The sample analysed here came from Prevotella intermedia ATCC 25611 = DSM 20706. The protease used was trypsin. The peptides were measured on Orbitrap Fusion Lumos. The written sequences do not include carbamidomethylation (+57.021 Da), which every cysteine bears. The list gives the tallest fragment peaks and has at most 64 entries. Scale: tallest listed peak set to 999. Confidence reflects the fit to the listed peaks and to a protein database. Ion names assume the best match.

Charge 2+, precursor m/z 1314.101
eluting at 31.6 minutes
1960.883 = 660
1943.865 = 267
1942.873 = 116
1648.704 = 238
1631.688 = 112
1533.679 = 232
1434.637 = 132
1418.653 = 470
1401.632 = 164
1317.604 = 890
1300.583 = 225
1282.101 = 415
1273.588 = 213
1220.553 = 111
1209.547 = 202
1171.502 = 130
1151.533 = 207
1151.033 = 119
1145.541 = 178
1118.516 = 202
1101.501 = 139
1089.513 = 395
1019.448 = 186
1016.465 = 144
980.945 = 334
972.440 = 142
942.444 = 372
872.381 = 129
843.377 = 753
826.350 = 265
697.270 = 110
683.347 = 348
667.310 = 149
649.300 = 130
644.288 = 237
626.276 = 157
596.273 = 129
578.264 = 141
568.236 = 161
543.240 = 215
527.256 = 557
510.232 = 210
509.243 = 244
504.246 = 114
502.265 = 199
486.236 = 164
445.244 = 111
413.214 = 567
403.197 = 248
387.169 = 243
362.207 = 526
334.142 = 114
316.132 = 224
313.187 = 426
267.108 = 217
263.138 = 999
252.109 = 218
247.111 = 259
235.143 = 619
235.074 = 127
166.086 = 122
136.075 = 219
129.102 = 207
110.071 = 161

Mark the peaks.
413.21,y3
527.26,y4
683.35,y6
843.38,y7
942.44,y8
1089.51,y9
1220.55,y10
1317.60,y11
1418.65,y12
1533.68,y13
1648.70,y14
1960.88,y17
980.95,y17^2
1016.47,y18^2
263.14,b2
362.21,b3
509.24,b4
596.27,b5
667.31,b6
1209.55,b11
129.10,y1-18
510.23,y4-17
826.35,y7-17
1300.58,y11-17
1401.63,y12-17
1631.69,y14-17
1942.87,y17-18
1943.87,y17-17
972.44,y17-17^2
445.24,b4-64
578.26,b5-18
649.30,b6-18
1145.54,b11-64
235.14,a2
1282.10,parent-64^2
235.07,internal M(+15.99)S
247.11,internal VM(+15.99)
252.11,internal NH
267.11,internal HE
313.19,internal PSK
316.13,internal VM(+15.99)S-18
334.14,internal VM(+15.99)S
543.24,internal PSKDD
644.29,internal PSKDDT
110.07,imm(H)
136.08,imm(Y)

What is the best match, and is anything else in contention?
- YVVM(+15.99)SAPSKDDTPMFVCGVNHEK [near certain, 99%]

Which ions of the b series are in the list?
b2, b3, b4, b5, b6 and b11.

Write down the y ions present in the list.
y3, y4, y6, y7, y8, y9, y10, y11, y12, y13, y14, y17 and y18.

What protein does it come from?
Glyceraldehyde-3-phosphate dehydrogenase (gap, A0A0S3UIF6), residues 120 to 142 (not unique: other genes encoding it, 1).

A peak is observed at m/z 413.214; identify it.
That's y3 at m/z 413.214, in other words the last 3 residues (HEK), charge 1+.